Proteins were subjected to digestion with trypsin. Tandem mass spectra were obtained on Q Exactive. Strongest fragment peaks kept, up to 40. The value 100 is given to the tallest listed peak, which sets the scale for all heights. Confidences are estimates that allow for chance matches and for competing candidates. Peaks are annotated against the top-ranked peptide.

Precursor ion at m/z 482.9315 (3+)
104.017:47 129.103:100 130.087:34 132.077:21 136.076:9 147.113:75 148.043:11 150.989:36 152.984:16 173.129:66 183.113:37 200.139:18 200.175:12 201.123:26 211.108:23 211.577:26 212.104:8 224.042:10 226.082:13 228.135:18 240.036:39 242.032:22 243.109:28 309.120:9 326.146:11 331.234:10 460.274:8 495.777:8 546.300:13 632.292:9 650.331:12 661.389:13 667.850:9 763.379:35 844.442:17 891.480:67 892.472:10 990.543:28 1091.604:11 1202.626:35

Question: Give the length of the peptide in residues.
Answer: Residues: 13.

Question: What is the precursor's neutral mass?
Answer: 1445.773 Da. Working: subtract the proton mass 1.00728 from the m/z, then multiply by 3.

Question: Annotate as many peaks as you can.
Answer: 147.11 is y1, 331.23 is y3, 460.27 is y4, 891.48 is y8, 990.54 is y9, 495.78 is y9++, 1091.60 is y10, 546.30 is y10++, 228.14 is b2, 129.10 is y1-H2O, 130.09 is y1-NH3, 1202.63 is y11-NH3, 211.11 is b2-NH3, 200.14 is a2

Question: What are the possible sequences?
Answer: {"LNQTVSSKEEAIK": "99%"}

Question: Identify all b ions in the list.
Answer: b2.

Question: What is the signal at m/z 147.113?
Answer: At m/z 147.113: y1, corresponding to the last residue (K), charge 1+.

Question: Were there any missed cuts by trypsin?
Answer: 1 (after K8).

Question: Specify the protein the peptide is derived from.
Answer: Mannitol-specific phosphotransferase enzyme IIA component (mtlF, C0H3V2), residues 11 to 23.